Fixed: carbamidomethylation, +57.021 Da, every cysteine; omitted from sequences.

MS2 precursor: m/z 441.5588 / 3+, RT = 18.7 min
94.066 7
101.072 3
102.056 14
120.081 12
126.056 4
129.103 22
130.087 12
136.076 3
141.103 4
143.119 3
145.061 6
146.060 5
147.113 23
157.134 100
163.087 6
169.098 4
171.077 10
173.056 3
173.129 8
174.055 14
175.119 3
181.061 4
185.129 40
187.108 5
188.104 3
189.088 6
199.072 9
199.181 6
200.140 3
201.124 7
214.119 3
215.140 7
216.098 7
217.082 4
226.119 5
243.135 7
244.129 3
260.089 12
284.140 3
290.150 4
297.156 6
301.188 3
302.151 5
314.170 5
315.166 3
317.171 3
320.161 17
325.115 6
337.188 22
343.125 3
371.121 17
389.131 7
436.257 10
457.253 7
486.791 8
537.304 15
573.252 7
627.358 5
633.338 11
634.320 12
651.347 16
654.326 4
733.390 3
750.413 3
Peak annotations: imm E (102.06); y1-H2O (129.10); y1-NH3 (130.09); internal-SG (145.06); y1 (147.11); a2 (157.13); y2^2 (169.10); internal-GD (173.06); internal-TV-CO (173.13); b2 (185.13); internal-NT-CO (188.10); internal-ES-CO (189.09); internal-ES-H2O (199.07); internal-TV (201.12); internal-VN (214.12); internal-LE-CO (215.14); internal-NT (216.10); internal-ES (217.08); internal-LE (243.14); internal-SGD (260.09); internal-VW[+3.9949] (290.15); internal-VNT-H2O (297.16); b3 (314.17); internal-VNT (315.17); y5-H2O^2 (317.17); y2-NH3 (320.16); y2 (337.19); internal-ESGD (389.13); y3 (436.26); y4 (537.30); b6 (573.25); y5-H2O (633.34); y5-NH3 (634.32); y5 (651.35); y6-NH3 (733.39); y6 (750.41)
Likeliest peptide: ALESGDVNTVW[+3.9949]K [fairly confident, 90%]
Mass error: +2.4 ppm
Cleavages seen: 8 of 11
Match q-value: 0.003
Taxon: Homo sapiens
Stretches of unproven order: A1-L2, S4-D6

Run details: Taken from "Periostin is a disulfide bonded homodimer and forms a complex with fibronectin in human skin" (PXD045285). The analysed material came from Homo sapiens. The proteins had been digested by trypsin. Instrument = Orbitrap Eclipse; fragmentation = HCD.